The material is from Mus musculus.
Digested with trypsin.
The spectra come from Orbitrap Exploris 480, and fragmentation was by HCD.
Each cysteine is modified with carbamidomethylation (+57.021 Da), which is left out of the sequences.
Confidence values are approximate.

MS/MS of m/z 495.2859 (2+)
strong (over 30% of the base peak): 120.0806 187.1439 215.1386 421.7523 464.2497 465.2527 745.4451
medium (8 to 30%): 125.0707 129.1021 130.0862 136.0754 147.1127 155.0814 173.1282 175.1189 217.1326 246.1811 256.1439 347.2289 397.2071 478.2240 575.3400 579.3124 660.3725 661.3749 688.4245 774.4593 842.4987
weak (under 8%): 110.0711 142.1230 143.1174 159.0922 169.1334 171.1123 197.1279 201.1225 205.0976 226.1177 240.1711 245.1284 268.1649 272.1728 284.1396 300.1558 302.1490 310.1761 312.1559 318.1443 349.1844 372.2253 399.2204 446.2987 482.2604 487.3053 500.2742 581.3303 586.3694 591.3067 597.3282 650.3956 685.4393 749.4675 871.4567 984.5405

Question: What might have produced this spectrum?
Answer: FPGIEVTVK, confident, 99%

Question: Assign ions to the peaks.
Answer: 147.1127 = y1 +K; 246.1811 = y2 +V; 347.2289 = y3 +T; 446.2987 = y4 +V; 575.3400 = y5 +E; 688.4245 = y6 +I; 745.4451 = y7 +G; 842.4987 = y8 +P; 421.7523 = y8++; 245.1284 = b2 +FP; 302.1490 = b3 +G; 129.1021 = y1-H2O; 130.0862 = y1-NH3; 215.1386 = y4-NH3++; 284.1396 = b3-H2O; 217.1326 = a2; 143.1174 = int GI-CO; 155.0814 = int PG; 171.1123 = int GI; 173.1282 = int VT-CO; 201.1225 = int VT; 268.1649 = int PGI; 300.1558 = int GIE; 397.2071 = int PGIE; 399.2204 = int GIEV; 597.3282 = int PGIEVT; 120.0806 = Imm-F

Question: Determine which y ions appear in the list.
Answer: y1, y2, y3, y4, y5, y6, y7 and y8.

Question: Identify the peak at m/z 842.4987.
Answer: For m/z 842.4987, the assignment is y8: the last 8 residues (PGIEVTVK), charge 1+.

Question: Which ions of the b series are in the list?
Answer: b2 and b3.